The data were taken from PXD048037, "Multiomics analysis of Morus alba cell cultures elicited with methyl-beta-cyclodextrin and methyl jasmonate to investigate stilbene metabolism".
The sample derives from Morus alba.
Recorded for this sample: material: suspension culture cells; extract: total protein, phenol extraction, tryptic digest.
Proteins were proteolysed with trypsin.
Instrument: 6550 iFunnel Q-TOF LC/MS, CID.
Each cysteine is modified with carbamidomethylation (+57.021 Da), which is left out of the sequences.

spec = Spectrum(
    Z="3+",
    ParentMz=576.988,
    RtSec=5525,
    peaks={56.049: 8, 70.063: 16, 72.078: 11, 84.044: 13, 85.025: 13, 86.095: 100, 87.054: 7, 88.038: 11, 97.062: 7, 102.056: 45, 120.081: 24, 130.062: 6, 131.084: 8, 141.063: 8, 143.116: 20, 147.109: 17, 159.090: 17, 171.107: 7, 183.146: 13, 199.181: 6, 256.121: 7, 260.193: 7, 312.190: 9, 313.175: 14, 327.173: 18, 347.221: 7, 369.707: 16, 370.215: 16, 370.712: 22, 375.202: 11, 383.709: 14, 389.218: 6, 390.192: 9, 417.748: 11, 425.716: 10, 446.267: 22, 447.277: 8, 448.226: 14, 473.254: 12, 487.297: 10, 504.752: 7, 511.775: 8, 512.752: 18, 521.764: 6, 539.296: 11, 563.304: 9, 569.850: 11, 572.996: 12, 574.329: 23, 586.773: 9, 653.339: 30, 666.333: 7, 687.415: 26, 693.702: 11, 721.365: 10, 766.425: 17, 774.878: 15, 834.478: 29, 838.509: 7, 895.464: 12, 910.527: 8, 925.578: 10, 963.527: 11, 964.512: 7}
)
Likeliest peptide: GRPLDNLEFLQWLK, firm
Monoisotopic mass: 1727.9359 Da
Matched intensity: 53%
Cleavages seen: 7 of 13
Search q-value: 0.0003
Neutral mass: 1727.942 Da
Order not shown by the fragments: G1-D5, Q11-W12, L13-K14
Identified fragments: 86.095 L/I immonium, 102.056 E immonium, 653.339 b6, 834.478 y6, 687.415 y5, 120.081 F immonium, 574.329 y4, 327.173 b6++, 159.090 W immonium, 766.425 b7, 70.063 P immonium, 448.226 b8++, 383.709 b7++, 84.044 E-H2O immonium, 895.464 b8, 539.296 b5, 375.202 b7-NH3++, 88.038 D immonium, 417.748 y6++, 963.527 y7, 260.193 y2, 87.054 N immonium, 521.764 b9++, 389.218 internal FLQ